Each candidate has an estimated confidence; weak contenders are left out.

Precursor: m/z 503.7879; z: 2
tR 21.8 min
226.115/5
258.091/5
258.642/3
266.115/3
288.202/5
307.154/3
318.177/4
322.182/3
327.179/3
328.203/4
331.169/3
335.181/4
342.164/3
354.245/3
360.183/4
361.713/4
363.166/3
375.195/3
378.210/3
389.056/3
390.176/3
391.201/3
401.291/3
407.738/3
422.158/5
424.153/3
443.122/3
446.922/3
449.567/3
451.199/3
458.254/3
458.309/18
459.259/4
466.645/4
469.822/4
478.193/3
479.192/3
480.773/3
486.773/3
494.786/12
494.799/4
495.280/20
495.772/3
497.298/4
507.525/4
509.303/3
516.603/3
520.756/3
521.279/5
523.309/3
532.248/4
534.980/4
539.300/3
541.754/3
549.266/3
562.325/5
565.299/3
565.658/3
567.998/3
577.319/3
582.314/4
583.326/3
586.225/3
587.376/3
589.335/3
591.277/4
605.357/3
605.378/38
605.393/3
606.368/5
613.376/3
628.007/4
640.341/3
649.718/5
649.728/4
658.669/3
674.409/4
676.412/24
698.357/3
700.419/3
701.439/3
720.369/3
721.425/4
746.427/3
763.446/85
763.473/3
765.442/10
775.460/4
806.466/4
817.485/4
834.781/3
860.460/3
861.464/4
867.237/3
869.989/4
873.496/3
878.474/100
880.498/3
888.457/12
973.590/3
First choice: KDSAFGLLR (confidence 0.99)
Chemical formula: C45H75N13O13 | Precursor mass error: +0.5 ppm | Neutral mass: 1005.561 Da
Interpreted peaks:
288.20  y2
401.29  y3
458.31  y4
605.38  y5
676.41  y6
763.45  y7
878.47  y8
549.27  b5
746.43  y7-17
860.46  y8-18
494.79  precursor-18(2+)
495.28  precursor-17(2+)
363.17  internal SAFG

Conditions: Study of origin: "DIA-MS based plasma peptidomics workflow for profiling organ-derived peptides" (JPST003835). Biological source: Mus musculus. Measurement was carried out with no protease digestion. Which instrument? timsTOF HT.